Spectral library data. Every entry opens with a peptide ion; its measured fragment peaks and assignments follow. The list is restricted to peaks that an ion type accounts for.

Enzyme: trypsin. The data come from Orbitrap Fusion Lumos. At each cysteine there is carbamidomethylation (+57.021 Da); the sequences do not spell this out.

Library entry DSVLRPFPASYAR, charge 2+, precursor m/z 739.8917
136.075 2 imm Y
175.119 4 y1
284.123 3 b3-H2O
302.135 2 b3
571.320 3 b5
664.341 1 y6
908.460 15 y8
1047.533 2 y9-NH3
1052.544 1 b10-H2O
1070.559 1 b10
1304.656 2 b12
1363.746 18 y12
1478.771 100 parent
ID confidence: 99%